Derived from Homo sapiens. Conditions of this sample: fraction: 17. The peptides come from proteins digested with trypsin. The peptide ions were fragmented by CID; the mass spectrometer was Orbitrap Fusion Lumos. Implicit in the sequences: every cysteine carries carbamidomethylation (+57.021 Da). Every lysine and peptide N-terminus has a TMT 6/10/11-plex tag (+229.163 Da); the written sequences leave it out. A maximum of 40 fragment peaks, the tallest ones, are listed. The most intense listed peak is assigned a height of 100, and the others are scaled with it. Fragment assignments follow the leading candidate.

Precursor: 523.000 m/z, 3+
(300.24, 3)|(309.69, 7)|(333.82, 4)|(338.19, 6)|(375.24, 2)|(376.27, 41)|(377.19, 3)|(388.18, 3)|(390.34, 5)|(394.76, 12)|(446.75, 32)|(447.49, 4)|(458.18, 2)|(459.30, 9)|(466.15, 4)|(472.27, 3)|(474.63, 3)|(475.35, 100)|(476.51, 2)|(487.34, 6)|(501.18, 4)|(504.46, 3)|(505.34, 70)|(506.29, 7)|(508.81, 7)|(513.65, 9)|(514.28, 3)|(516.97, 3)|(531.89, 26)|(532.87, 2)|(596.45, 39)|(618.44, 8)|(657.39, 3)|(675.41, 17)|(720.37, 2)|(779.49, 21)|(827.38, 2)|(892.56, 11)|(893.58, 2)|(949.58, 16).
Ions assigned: 376.27 (y(1)), 675.41 (y(4)), 394.76 (y(5)^2), 779.49 (b(5)), 892.56 (b(6)), 949.58 (b(7)), 657.39 (y(4)-H2O), 516.97 (precursor-H2O^3)
Peptide matches: {"EIPPLLGLEK": "highly likely"}
PTMs: only the fixed ones; Theoretical neutral mass: 1565.9798 Da; Explained intensity: 24%; Bonds covered: 4 of 9; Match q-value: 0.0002